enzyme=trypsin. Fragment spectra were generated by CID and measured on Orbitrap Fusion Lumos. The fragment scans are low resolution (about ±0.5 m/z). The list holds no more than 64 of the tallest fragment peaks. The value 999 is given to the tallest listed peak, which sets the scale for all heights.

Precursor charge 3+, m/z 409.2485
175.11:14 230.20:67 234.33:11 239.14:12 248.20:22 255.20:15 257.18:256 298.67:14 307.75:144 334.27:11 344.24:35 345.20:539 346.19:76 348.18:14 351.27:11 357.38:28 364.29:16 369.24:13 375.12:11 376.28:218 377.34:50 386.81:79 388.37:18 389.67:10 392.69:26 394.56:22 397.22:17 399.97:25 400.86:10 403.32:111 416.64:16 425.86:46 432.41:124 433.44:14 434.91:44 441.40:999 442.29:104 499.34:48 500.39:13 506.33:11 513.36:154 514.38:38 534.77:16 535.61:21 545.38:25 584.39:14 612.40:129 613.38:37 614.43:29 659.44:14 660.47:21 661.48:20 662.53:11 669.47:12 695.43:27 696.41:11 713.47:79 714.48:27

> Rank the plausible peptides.
[TMT6plex]-DPGLTHK[TMT6plex]
Match probability: 99%

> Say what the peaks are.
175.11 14 unassigned
230.20 67 unassigned
234.33 11 unassigned
239.14 12 unassigned
248.20 22 unassigned
255.20 15 unassigned
257.18 256 y2^2
298.67 14 unassigned
307.75 144 y3^2
334.27 11 unassigned
344.24 35 unassigned
345.20 539 b1
346.19 76 unassigned
348.18 14 unassigned
351.27 11 unassigned
357.38 28 b5^2
364.29 16 unassigned
369.24 13 unassigned
375.12 11 unassigned
376.28 218 y1
377.34 50 y1 13C
386.81 79 unassigned
388.37 18 unassigned
389.67 10 unassigned
392.69 26 y5^2
394.56 22 unassigned
397.22 17 unassigned
399.97 25 unassigned
400.86 10 unassigned
403.32 111 parent-H2O^3
416.64 16 unassigned
425.86 46 b6^2
432.41 124 y6-H2O^2
433.44 14 unassigned
434.91 44 unassigned
441.40 999 y6^2
442.29 104 unassigned
499.34 48 b3
500.39 13 b3 13C
506.33 11 unassigned
513.36 154 y2
514.38 38 y2 13C
534.77 16 unassigned
535.61 21 unassigned
545.38 25 unassigned
584.39 14 unassigned
612.40 129 b4
613.38 37 b4 13C
614.43 29 unassigned
659.44 14 unassigned
660.47 21 unassigned
661.48 20 unassigned
662.53 11 unassigned
669.47 12 unassigned
695.43 27 b5-H2O
696.41 11 b5-H2O 13C
713.47 79 b5
714.48 27 b5 13C